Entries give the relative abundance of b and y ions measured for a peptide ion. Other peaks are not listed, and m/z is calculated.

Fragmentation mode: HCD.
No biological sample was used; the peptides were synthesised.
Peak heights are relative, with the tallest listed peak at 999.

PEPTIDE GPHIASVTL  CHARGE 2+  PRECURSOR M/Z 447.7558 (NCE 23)
132.102 759 y1
233.150 999 y2
292.140 40 b3
331.685 50 b7++
332.218 10 y3
382.208 340 b8++
405.224 70 b4
419.250 10 y4
476.262 120 b5
490.287 20 y5
563.294 100 b6
662.362 829 b7
763.410 909 b8

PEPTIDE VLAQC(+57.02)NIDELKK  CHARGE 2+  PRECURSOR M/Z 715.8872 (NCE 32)
147.113 423 y1
213.160 999 b2
275.208 230 y2
284.197 192 b3
388.292 192 y3
517.334 346 y4
574.292 115 y9++
609.811 538 y10++
632.361 346 y5
666.353 269 y11++
745.445 154 y6
859.488 423 y7
1019.519 960 y8
1147.578 230 y9
1218.615 999 y10

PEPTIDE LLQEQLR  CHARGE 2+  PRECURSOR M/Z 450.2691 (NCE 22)
175.119 60 y1
227.175 400 b2
288.203 50 y2
337.185 270 y5++
355.234 70 b3
393.727 170 y6++
416.262 70 y3
484.277 10 b4
545.304 290 y4
673.363 999 y5
786.447 110 y6

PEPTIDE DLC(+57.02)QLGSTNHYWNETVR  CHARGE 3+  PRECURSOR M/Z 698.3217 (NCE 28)
175.119 70 y1
229.118 190 b2
274.187 10 y2
375.235 40 y3
389.149 200 b3
504.278 30 y4
517.208 100 b4
552.765 60 y8++
609.786 40 y9++
618.321 70 y5
630.292 70 b5
660.310 90 y10++
687.313 10 b6
703.826 120 y11++
732.337 999 y12++
788.879 669 y13++
804.400 160 y6
852.908 270 y14++
932.923 470 y15++
967.463 100 y7
1104.522 30 y8
1218.565 20 y9

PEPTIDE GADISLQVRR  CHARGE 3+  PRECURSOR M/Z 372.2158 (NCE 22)
129.066 100 b2
175.119 10 y1
244.093 50 b3
336.219 30 y5++
379.735 290 y6++
436.277 290 y7++
493.791 999 y8++

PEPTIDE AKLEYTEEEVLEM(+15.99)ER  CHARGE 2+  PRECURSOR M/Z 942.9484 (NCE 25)
200.139 999 b2
442.266 999 b4
580.240 500 y4
605.329 500 b5
693.324 999 y5
792.392 500 y6
921.435 999 y7
1050.477 999 y8
1179.520 500 y9
1192.573 500 b10
1280.568 999 y10
1443.631 999 y11

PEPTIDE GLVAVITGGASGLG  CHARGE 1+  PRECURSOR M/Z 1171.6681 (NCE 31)
171.113 80 b2
270.181 470 b3
333.177 70 y4
341.218 969 b4
440.287 999 b5
518.257 70 y7
553.371 310 b6
619.305 200 y8
654.419 140 b7
711.440 50 b8
732.389 80 y9
768.461 150 b9
839.499 170 b10
926.531 40 b11
983.552 50 b12

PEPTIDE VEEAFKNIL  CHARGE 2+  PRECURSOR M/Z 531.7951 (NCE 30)
132.102 430 y1
229.118 999 b2
245.186 150 y2
358.161 130 b3
359.229 30 y3
409.706 30 b7++
429.198 30 b4
466.248 30 b8++
487.324 160 y4
576.266 70 b5
634.392 170 y5
704.361 140 b6
705.429 170 y6
818.404 340 b7
834.472 360 y7
931.488 150 b8
963.515 140 y8

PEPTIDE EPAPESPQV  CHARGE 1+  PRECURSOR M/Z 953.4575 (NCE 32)
227.103 210 b2
246.145 90 y2
298.140 120 b3
343.198 999 y3
395.193 70 b4
430.230 300 y4
611.267 70 b6
656.325 420 y6
727.362 60 y7
824.415 20 y8